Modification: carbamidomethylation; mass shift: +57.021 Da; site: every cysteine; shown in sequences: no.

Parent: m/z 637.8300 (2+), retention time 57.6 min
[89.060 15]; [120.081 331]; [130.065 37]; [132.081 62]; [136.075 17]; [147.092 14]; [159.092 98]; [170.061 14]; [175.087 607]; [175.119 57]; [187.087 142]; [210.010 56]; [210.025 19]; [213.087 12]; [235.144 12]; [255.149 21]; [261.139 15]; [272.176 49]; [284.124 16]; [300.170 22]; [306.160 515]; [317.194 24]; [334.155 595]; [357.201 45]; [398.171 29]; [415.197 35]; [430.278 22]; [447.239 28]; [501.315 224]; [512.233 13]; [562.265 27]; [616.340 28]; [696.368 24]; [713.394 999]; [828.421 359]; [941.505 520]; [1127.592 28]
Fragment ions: 175.119 (y1), 317.194 (y3), 430.278 (y4), 501.315 (y5), 616.340 (y6), 713.394 (y7), 357.201 (y7++), 828.421 (y8), 941.505 (y9), 1127.592 (y10), 334.155 (b2), 447.239 (b3), 562.265 (b4), 300.170 (y3-NH3), 696.368 (y7-NH3), 306.160 (a2), 213.087 (int DP), 284.124 (int PDA), 415.197 (int WLD), 120.081 (immonium F), 159.092 (immonium W)
First choice: FWLDPDALAAR [99%]
Modifications: none
Molecular formula: C60H87N15O16
Calculated mass: 1273.6455 Da
Intensity explained: 78%
Cleavages seen: 9 of 10
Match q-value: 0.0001
From protein: Cation or drug efflux system protein (slr0369, Q55584)
Measured neutral mass: 1273.645 Da
Order not fixed by the main ion series: none

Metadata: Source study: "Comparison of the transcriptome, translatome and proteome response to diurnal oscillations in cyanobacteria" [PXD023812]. The sample analysed here came from Synechocystis sp. PCC 6803 substr. GT-I. Recorded for this sample: strain: PCC 6803 substrain GT-I; material: cells; medium: BG-11; setting: turbidostat photobioreactor, artificial day-night light regime, 7% CO2. Enzyme: trypsin. The spectra come from Q Exactive HF, and fragmentation was by HCD.